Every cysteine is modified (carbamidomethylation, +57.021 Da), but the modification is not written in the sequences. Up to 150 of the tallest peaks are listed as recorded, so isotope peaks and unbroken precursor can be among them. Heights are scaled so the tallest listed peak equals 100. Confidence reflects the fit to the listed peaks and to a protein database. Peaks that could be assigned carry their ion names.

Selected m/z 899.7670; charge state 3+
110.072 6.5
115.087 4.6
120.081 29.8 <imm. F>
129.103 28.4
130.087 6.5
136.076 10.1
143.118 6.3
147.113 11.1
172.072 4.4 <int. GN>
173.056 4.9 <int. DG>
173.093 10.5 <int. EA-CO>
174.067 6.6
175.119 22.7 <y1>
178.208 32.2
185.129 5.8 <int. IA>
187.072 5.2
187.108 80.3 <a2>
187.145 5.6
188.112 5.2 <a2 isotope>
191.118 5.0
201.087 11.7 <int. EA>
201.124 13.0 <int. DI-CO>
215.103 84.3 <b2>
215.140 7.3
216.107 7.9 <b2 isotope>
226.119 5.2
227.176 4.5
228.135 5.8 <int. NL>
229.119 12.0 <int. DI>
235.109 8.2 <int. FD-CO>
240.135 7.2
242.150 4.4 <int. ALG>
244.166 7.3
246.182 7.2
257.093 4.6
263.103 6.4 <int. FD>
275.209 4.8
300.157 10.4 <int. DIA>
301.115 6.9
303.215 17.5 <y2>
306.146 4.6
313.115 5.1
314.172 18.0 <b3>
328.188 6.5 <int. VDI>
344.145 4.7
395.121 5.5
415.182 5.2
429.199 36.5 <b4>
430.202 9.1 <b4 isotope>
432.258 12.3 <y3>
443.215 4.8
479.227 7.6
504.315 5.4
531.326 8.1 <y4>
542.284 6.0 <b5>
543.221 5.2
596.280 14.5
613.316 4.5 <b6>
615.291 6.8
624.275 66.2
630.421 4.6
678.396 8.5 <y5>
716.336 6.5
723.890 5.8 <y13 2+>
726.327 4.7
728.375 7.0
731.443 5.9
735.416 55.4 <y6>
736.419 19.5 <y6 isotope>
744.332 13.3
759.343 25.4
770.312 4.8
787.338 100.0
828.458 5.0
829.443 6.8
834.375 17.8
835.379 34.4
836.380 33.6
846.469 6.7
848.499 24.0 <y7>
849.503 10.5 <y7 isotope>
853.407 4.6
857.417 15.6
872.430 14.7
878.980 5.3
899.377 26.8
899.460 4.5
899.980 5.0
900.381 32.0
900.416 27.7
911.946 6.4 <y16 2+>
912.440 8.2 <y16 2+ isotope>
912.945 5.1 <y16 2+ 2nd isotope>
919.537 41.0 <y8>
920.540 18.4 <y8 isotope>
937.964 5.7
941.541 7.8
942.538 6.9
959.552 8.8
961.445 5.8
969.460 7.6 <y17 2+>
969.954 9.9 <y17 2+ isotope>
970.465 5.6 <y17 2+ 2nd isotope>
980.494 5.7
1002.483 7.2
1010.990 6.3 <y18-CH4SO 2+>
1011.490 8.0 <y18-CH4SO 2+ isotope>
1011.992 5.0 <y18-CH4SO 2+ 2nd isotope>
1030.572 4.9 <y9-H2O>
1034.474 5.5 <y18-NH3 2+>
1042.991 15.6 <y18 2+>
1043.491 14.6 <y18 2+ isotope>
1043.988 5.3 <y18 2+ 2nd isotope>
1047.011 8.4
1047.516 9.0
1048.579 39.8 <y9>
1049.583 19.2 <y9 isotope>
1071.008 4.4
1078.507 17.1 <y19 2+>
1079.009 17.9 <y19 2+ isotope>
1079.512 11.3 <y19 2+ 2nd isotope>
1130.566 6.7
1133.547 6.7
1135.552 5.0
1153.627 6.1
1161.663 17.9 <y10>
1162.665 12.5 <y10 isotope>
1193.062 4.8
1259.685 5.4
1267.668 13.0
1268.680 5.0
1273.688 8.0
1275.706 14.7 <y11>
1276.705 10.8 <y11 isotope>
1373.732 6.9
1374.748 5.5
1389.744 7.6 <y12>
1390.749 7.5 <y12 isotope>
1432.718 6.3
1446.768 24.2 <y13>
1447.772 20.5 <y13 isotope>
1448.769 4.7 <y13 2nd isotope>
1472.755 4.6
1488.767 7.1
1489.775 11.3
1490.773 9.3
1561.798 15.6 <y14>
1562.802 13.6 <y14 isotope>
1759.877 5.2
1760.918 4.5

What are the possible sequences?
DVVDIAFDNM(+15.99)DGNNLEALGFVEKR
Confidence: 0.99